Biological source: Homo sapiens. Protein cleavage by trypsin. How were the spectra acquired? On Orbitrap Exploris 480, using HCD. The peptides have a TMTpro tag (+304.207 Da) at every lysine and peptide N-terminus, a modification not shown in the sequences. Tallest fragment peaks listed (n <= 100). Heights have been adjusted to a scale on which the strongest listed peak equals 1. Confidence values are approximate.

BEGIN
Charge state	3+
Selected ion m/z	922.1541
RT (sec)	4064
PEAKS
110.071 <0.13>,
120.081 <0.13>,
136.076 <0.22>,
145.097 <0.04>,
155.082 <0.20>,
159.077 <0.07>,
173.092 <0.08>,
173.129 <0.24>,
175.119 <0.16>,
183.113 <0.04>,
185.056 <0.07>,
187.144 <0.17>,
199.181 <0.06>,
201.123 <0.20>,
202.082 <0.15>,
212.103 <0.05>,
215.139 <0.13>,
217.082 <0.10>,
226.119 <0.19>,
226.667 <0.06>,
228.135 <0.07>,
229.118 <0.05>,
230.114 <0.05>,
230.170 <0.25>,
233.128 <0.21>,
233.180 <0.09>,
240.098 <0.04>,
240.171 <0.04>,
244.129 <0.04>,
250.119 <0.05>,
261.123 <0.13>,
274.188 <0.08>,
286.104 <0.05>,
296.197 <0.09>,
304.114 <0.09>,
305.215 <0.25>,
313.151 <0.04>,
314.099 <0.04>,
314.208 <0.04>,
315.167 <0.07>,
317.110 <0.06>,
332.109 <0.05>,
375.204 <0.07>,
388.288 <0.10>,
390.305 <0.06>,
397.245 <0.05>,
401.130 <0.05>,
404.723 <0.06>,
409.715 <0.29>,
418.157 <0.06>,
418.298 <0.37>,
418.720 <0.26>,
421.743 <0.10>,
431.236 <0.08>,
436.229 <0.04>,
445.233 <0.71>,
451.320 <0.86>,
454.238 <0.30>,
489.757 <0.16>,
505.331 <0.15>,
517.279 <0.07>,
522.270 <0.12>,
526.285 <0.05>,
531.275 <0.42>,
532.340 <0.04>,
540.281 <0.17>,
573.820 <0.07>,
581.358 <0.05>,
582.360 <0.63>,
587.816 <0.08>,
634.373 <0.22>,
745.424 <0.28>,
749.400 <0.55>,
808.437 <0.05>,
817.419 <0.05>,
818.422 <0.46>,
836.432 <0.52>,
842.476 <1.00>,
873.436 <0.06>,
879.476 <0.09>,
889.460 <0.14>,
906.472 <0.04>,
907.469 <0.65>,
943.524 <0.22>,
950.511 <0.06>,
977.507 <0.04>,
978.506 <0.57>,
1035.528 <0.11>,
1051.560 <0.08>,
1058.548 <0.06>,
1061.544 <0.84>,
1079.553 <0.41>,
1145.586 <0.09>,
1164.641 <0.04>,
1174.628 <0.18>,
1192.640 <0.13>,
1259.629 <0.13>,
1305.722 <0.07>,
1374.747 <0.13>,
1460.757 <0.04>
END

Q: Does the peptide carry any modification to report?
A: No, there is none to report.

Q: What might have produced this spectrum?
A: LSEDSAATLLSINSDTPYMK
Probability correct: 99%

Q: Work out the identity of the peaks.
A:
842.476 y4
451.320 y1
1061.544 b8-H2O
907.469 b6
582.360 y2
978.506 b7
749.400 b4
836.432 b5
818.422 b5-H2O
1079.553 b8
418.298 b1
745.424 y3
305.215 tag ion
173.129 int. LS-CO
634.373 b3
943.524 y5
136.076 imm(Y)
233.128 int. PY-CO
201.123 int. LS
155.082 int. AT-H2O
226.119 int. AAT-H2O
1174.628 b9-H2O
187.144 int. TL-CO
505.331 b2
202.082 int. NS
889.460 b6-H2O
1259.629 y8
1192.640 b9
261.123 int. PY
215.139 int. TL
1374.747 b11-H2O
421.743 y4^2
217.082 int. SE
296.197 int. LLS-H2O
1145.586 y7
879.476 a6
304.114 int. SDT
173.092 int. AT
1051.560 a8
315.167 int. SIN
228.135 int. IN
1305.722 b10
159.077 int. SA
950.511 a7
418.157 int. NSDT
1058.548 y6
390.305 a1
317.110 int. NSD
286.104 int. SDT-H2O
230.114 int. SAA
332.109 int. SED
808.437 a5
212.103 int. SAA-H2O
314.208 int. LLS
314.099 int. SED-H2O
183.113 int. LS-H2O
145.097 int. AT-CO
244.129 int. AAT
1164.641 a9

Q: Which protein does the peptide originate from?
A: GATOR2 complex protein MIOS (MIOS, Q9NXC5), residues 45 to 64.

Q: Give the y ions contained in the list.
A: y1, y2, y3, y4, y5, y6, y7 and y8.

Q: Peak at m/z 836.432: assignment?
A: mz=836.432; ion=b5; description=the first 5 residues (LSEDS), charge 1+

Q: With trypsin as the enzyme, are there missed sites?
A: There are none.